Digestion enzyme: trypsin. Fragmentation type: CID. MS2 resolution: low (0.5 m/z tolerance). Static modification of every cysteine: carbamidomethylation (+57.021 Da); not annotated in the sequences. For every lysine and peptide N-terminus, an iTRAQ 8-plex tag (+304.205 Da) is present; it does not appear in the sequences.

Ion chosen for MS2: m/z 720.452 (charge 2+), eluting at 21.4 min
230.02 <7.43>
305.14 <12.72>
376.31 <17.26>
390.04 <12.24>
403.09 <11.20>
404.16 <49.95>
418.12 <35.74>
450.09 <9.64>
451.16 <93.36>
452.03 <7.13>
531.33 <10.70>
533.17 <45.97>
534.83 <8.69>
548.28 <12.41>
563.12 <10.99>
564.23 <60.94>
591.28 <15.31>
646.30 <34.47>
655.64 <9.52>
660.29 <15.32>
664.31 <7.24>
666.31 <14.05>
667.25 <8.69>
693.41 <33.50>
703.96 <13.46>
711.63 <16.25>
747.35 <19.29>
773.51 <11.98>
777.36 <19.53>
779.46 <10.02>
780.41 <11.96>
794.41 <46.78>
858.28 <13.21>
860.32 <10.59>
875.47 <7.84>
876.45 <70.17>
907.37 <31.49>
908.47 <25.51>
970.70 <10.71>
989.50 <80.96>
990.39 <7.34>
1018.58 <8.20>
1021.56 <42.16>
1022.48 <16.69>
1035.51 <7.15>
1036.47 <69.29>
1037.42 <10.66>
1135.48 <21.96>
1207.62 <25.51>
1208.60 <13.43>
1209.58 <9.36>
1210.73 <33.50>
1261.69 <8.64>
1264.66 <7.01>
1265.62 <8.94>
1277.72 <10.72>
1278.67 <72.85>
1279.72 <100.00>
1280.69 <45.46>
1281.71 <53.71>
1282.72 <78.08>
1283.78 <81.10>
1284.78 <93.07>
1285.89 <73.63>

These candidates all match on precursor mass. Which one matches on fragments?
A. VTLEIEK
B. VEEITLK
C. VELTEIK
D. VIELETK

C, peptide VELTEIK.

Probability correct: 0.99
Fragment annotation: 451.16 (y1) | 989.50 (b6) | 876.45 (b5) | 1036.47 (y6) | 564.23 (y2) | 404.16 (b1) | 794.41 (y4) | 533.17 (b2) | 646.30 (b3) | 693.41 (y3) | 907.37 (y5) | 777.36 (y4-NH3) | 747.35 (b4) | 376.31 (a1) | 711.63 (p-H2O²⁺) | 1037.42 (y6 13C) | 1018.58 (y6-H2O) | 990.39 (b6 13C) | 452.03 (y1 13C)